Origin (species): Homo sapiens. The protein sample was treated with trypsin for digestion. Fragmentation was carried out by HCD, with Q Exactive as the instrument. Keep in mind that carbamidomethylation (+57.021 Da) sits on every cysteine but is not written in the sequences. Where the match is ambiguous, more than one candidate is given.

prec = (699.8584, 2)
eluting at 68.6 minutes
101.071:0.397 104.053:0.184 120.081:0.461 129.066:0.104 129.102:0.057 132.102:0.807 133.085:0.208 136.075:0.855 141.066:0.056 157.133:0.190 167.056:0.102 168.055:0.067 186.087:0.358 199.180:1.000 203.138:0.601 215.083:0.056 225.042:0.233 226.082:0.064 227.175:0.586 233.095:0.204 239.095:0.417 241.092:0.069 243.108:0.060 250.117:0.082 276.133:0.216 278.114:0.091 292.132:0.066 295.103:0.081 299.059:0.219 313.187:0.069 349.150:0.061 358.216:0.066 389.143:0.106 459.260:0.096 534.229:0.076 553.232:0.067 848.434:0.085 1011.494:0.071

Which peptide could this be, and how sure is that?
1) LIMTFQNYGQAL (99%)

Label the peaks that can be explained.
101.071	imm Q
104.053	imm M
120.081	imm F
132.102	y1
136.075	imm Y
186.087	internal-GQ
199.180	a2
203.138	y2
215.083	internal-MT-H2O
227.175	b2
233.095	internal-MT
243.108	internal-QN
250.117	internal-NY-CO
276.133	internal-FQ
278.114	internal-NY
313.187	y3-H2O
349.150	internal-YGQ
358.216	b3
459.260	b4
848.434	b7
1011.494	b8

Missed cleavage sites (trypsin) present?
None present.

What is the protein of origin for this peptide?
Extracellular serine/threonine protein kinase FAM20C (FAM20C, Q8IXL6), residues 272 to 283.